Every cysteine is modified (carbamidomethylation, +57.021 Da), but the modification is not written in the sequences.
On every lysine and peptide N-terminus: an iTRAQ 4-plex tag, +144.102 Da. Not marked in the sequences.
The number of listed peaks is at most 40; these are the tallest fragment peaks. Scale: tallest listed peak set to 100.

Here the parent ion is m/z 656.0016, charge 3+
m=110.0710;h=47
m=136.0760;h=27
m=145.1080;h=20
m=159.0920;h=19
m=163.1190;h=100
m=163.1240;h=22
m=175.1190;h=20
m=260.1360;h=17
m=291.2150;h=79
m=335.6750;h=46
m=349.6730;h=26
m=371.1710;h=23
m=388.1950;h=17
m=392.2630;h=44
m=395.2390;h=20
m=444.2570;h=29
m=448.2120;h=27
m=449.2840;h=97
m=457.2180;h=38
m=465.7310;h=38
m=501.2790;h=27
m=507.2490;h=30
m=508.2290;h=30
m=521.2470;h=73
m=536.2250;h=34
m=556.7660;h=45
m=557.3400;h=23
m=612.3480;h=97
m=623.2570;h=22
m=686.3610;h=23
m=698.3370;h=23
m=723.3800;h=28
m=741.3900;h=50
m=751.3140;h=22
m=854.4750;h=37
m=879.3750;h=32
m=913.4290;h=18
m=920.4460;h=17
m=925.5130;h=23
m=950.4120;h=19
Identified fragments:
291.22 y1+
392.26 y2+
449.28 y3+
612.35 y4+
741.39 y5+
854.48 y6+
925.51 y7+
698.34 b5+
349.67 b5++
913.43 b7+
457.22 b7++
521.25 b8++
556.77 b9++
723.38 y5-H2O+
448.21 b7-H2O++
110.07 imm H
136.08 imm Y
145.11 cleaved tag
Match: Q[Ammonia-loss]GTFHSQQALEYGTK (moderate)
Observed mass: 1964.983 Da

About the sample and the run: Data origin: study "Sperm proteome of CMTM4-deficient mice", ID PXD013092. The biological source of the sample is Mus musculus. Enzymatic digestion was performed using trypsin. MS/MS acquired on Q Exactive.